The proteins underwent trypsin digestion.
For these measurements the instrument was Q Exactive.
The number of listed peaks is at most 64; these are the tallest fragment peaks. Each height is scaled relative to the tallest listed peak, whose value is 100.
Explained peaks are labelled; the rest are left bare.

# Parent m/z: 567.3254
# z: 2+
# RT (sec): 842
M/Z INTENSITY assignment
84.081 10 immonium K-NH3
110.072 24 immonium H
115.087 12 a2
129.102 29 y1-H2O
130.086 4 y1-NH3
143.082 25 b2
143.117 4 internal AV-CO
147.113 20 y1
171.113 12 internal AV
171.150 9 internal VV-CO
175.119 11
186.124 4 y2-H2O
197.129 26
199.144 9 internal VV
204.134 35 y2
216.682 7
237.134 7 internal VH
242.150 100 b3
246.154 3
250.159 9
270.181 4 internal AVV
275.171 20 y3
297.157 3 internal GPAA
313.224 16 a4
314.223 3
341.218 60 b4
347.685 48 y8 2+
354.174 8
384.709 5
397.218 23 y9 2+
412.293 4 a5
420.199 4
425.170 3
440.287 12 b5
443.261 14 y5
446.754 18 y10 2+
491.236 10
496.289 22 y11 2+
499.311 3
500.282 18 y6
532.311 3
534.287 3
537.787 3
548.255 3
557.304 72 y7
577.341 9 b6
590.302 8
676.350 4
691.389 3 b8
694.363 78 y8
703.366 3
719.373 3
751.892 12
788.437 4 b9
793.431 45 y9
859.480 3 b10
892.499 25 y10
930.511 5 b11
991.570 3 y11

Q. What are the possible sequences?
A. AAVVVHGGPAAGK
Confidence: 0.99

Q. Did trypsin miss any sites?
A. None.

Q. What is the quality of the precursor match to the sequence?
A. The error is +0.8 ppm relative to the theoretical m/z of 567.3249.